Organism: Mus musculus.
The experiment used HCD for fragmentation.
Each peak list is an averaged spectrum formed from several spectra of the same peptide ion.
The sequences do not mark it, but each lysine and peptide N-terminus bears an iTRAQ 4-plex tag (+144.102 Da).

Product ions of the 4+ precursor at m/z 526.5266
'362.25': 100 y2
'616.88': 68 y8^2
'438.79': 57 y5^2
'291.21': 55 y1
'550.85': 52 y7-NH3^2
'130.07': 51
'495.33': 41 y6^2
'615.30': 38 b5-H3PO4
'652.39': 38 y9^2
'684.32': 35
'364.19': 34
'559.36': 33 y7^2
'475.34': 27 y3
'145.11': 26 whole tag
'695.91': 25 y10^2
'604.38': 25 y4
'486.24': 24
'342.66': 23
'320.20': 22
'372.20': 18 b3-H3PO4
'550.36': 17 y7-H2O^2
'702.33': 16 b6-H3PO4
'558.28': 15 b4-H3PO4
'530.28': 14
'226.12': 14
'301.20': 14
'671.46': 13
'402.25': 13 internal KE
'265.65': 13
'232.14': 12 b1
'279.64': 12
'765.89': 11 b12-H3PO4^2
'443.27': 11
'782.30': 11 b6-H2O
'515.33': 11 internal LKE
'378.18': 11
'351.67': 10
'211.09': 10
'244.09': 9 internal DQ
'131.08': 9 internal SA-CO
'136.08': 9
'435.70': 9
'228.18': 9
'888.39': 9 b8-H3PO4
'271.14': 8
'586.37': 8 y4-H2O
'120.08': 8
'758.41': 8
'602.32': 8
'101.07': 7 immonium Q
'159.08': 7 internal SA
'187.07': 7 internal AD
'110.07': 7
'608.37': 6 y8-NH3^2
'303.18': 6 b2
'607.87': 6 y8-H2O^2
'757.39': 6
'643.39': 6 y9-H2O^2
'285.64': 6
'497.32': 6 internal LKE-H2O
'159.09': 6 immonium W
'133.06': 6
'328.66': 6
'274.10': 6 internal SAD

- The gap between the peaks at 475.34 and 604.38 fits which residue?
  The spacing comes out at 129.04. That corresponds to glutamate (E), residue mass 129.04.

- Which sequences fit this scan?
  SAS[Phospho]WGSADQLKEIAK, probability 98%

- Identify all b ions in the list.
  b1 and b2.